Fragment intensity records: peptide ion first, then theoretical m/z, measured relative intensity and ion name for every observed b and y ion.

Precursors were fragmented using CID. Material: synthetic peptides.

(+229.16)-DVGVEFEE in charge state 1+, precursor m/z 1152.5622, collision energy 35
345.197 → 15 = b1
444.266 → 16 = b2
501.287 → 34 = b3
600.355 → 41 = b4
729.398 → 89 = b5
808.372 → 4 = y7
876.466 → 51 = b6
1005.509 → 100 = b7

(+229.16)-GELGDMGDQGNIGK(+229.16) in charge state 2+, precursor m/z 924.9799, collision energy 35
287.192 → 1 = b1
376.276 → 8 = y1
416.234 → 18 = b2
433.297 → 20 = y2
529.318 → 14 = b3
546.381 → 8 = y3
586.340 → 7 = b4
660.424 → 4 = y4
701.367 → 99 = b5
717.446 → 14 = y5
832.407 → 12 = b6
845.504 → 65 = y6
889.429 → 5 = b7
960.531 → 7 = y7
1004.456 → 100 = b8
1017.553 → 15 = y8
1132.514 → 11 = b9
1148.593 → 73 = y9
1189.536 → 3 = b10
1263.620 → 4 = y10
1303.579 → 12 = b11
1320.641 → 14 = y11
1416.663 → 10 = b12
1433.726 → 10 = y12
1473.684 → 5 = b13
1562.768 → 1 = y13

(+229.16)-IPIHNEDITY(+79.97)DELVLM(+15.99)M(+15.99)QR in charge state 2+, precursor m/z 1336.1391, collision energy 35
440.307 → 4 = b2
450.213 → 5 = y3
553.391 → 21 = b3
597.248 → 9 = y4
690.450 → 22 = b4
705.296 → 4 = y10++
710.332 → 22 = y5
753.366 → 3 = b10++
804.493 → 14 = b5
809.401 → 16 = y6
810.879 → 4 = b11++
812.362 → 5 = y12++
875.400 → 3 = b12++
922.485 → 15 = y7
931.942 → 10 = b13++
933.536 → 34 = b6
934.396 → 8 = y14++
991.418 → 24 = y15++
1048.562 → 100 = b7
1051.527 → 70 = y8
1059.947 → 19 = y16++
1111.536 → 9 = b16++
1116.489 → 56 = y17++
1161.646 → 34 = b8
1165.016 → 95 = y18++
1166.554 → 34 = y9
1185.054 → 7 = b17++
1249.083 → 30 = b18++
1262.694 → 42 = b9
1409.584 → 12 = y10
1505.724 → 11 = b10
1510.632 → 21 = y11
1620.751 → 76 = b11
1623.716 → 52 = y12
1738.743 → 18 = y13
1749.793 → 12 = b12
1862.877 → 13 = b13
1867.785 → 6 = y14
1961.946 → 43 = b14
1981.828 → 13 = y15

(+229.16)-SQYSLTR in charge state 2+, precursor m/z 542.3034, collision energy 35
175.119 → 57 = y1
276.167 → 6 = y2
317.202 → 20 = b1
384.206 → 2 = y6++
389.251 → 7 = y3
445.261 → 30 = b2
476.283 → 26 = y4
608.324 → 40 = b3
639.346 → 27 = y5
695.356 → 73 = b4
767.405 → 27 = y6
808.440 → 98 = b5
909.488 → 100 = b6

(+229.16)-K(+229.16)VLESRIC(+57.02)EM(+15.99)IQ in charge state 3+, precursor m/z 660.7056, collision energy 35
343.752 → 10 = b2++
400.294 → 10 = b3++
464.815 → 30 = b4++
586.382 → 30 = b6++
587.428 → 40 = b1
591.268 → 20 = y9++
642.924 → 30 = b7++
787.460 → 40 = b9++
860.978 → 100 = b10++
917.520 → 90 = b11++